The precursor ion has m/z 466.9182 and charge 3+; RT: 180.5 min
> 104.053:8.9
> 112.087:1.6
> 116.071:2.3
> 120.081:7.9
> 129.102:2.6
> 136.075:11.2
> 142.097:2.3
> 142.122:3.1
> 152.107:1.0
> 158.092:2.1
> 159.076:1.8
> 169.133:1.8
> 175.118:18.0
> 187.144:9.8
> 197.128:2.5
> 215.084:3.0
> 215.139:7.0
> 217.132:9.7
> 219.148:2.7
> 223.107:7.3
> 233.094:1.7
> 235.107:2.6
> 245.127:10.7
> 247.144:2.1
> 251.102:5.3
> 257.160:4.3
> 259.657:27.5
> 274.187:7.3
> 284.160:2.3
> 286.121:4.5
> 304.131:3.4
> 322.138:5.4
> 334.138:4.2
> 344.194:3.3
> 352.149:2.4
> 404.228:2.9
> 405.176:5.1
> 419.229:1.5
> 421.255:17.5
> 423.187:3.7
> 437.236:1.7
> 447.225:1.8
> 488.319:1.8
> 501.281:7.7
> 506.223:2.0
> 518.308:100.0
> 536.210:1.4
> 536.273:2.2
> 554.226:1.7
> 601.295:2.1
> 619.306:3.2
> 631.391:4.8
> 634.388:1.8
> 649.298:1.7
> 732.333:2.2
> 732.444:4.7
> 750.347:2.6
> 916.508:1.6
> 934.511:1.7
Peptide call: LTAYAM[Oxidation]TIPFVR (near certain)
Chemical formula: C65H103N15O17S; Monoisotopic mass: 1397.7377 Da; Mass error: -3.5 ppm; Intensity explained: 76%; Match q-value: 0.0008; Observed mass: 1397.733 Da
Fragment ions: 104.05 is imm M, 112.09 is imm R-NH3, 120.08 is imm F, 136.08 is imm Y, 158.09 is y1-NH3, 175.12 is y1, 187.14 is a2, 197.13 is b2-H2O, 215.14 is b2, 217.13 is PF-CO internal, 219.15 is FV-CO internal, 235.11 is AY internal, 245.13 is PF internal, 247.14 is FV internal, 257.16 is y2-NH3, 259.66 is y4++, 274.19 is y2, 344.19 is PFV internal, 404.23 is y3-NH3, 421.26 is y3, 501.28 is y4-NH3, 518.31 is y4, 631.39 is y5, 649.30 is b6-H2O, 732.44 is y6, 750.35 is b7-H2O

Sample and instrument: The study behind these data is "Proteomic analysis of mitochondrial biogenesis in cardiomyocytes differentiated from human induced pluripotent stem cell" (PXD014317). Species in the dataset: Homo sapiens and Mus musculus. Recorded for this sample: material: heart; time: neonatal (postnatal day 1); extract: mitochondria-enriched protein extract. Proteins were proteolysed with trypsin. The experiment used Q Exactive as its mass spectrometer.